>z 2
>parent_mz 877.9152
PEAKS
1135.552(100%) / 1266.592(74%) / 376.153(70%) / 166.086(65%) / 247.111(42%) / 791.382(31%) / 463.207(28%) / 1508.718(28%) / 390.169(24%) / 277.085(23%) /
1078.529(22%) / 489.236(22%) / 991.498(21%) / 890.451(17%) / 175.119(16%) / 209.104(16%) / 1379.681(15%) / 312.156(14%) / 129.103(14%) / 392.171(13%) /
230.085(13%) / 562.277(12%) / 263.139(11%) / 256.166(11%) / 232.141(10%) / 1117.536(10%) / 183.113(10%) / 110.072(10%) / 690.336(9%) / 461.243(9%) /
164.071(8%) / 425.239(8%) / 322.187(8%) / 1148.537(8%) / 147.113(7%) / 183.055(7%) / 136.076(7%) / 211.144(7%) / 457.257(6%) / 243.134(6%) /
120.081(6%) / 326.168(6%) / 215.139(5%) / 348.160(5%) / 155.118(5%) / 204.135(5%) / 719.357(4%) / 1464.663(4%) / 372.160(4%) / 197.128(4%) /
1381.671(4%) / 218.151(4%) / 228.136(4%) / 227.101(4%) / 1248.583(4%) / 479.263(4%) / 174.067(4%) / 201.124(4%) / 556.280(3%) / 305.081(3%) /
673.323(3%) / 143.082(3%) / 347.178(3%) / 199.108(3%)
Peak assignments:
175.119: y1
232.141: y2
392.171: y3
463.207: y4
562.277: y5
690.336: y6
791.382: y7
890.451: y8
991.498: y9
1078.529: y10
1135.552: y11
1266.592: y12
1379.681: y13
1508.718: y14
247.111: b2
376.153: b3
489.236: b4
1117.536: y11-H2O
1248.583: y12-H2O
183.113: b2-CH4SO
312.156: b3-CH4SO
425.239: b4-CH4SO
556.280: b5-CH4SO
348.160: a3
461.243: a4
201.124: int(TV)
215.139: int(EL-CO)
228.136: int(QV)
243.134: int(EL)
277.085: int(M(ox)E)
372.160: int(M(ox)EL-H2O)
390.169: int(M(ox)EL)
Suggested sequence: VM(ox)ELMGSTVTQVAC(cam)GR (confidence 0.99)
Mods: oxidation on M2 and carbamidomethylation on C14
Intensity explained: 71%
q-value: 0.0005
Observed mass: 1753.816 Da
Stretches of unproven order: V1-M2

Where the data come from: The study's record names Spodoptera frugiperda and Trichoplusia ni. Experimental condition: strain: Sf21; material: cells; extract: tryptic peptides, high pH reversed-phase prefractionated; method: MaxQuant Andromeda peak list, HCD FTMS. Digested with trypsin. Fragments with a clear isotope pattern were recalculated as singly charged ions.